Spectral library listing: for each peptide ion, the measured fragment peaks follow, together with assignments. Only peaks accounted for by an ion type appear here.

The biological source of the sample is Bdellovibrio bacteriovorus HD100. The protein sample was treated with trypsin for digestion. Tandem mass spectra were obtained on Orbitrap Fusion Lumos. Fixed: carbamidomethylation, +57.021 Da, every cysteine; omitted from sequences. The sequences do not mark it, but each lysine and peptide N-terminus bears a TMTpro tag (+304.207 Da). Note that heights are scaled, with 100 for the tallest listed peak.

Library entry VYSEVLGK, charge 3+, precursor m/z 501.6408
136.0752 8 Y immonium
217.0815 2 internal SE
305.2132 5 tag ion
311.2152 2 y3²⁺
376.2868 5 a1
404.2819 29 b1
451.3192 24 y1
508.3399 100 y2
539.3509 2 a2
567.3444 19 b2
621.4239 30 y3
626.3800 1 a3
636.3652 19 b3-H2O
654.3762 19 b3
720.4910 2 y4
755.4236 14 a4
765.4064 10 b4-H2O
783.4185 93 b4
854.4908 5 a5
882.4875 22 b5
Reliability: 0.99

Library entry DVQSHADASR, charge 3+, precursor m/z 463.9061
110.0713 53 H immonium
175.1191 15 y1
225.0986 8 internal SH
328.6595 51 y6²⁺
333.1880 76 y3
372.1755 7 y7²⁺
420.2419 91 b1
448.2146 37 y4
458.2347 10 precursor-NH3³⁺
502.2293 6 y5-NH3
519.2523 100 y5
519.3098 48 b2
529.2676 17 b7²⁺
619.3754 7 a3
647.3675 39 b3
656.3134 35 y6
706.4067 8 a4
716.3890 25 b4-H2O
725.3375 11 y7-H2O
734.3995 35 b4
743.3442 46 y7
854.3786 12 y8-NH3
871.4038 14 y8
970.4633 7 y9
Reliability: 0.99